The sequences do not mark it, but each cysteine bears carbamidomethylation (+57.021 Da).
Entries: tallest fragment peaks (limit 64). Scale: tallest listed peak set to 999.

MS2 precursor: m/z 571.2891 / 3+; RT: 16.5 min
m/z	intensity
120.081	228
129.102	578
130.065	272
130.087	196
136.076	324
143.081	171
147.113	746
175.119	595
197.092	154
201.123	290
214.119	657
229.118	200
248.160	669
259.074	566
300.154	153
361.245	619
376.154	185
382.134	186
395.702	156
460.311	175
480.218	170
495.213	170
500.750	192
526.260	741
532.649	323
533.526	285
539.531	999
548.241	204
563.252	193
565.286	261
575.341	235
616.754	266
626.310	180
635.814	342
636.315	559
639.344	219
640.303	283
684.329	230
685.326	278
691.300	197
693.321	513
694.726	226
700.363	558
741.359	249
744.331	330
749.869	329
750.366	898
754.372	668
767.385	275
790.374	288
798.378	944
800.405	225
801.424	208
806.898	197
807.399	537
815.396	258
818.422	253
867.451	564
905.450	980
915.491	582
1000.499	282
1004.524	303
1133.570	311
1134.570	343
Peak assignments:
ion	m/z
y8	905.450
y14-NH3^2+	798.378
y1	147.113
y2	248.160
b2	214.119
y3	361.245
y1-H2O	129.102
b7	807.399
y12^2+	693.321
y10 M+1	1134.570
y11^2+	635.814
y13^2+	749.869
y10	1133.570
y9	1004.524
LN(deam)-CO internal	201.123
b7-NH3	790.374
precursor-H2O^3+	565.286
y7	818.422
y13-NH3^2+	741.359
y5	575.341
y12-H2O^2+	684.329
y7-H2O	800.405
LN(deam) internal	229.118
b6-NH3	691.300
y14^2+	806.898
y1-NH3	130.087
N(deam)HE internal	382.134
y4	460.311
NLN(deam)H internal	480.218
b2-NH3	197.092
Proposed sequence: VNLN(deam)HEVSNEDVLTK
Posterior probability: 99%
Competing matches: none in contention
PTMs: deamidation on N4; Chemical formula: C72H118N20O28; Calculated mass: 1710.8424 Da; Backbone bonds with an ion: 13 of 14; Source protein: FAST kinase domain-containing protein 2, mitochondrial (FASTKD2, Q9NYY8); Protein positions: 133-147; Organism: Homo sapiens

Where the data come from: The sample material stems from Homo sapiens. Sample details: run type: fraction series; strain: HEK293; material: cells; fraction: 06. Proteins were proteolysed with trypsin. Fragmentation used: HCD.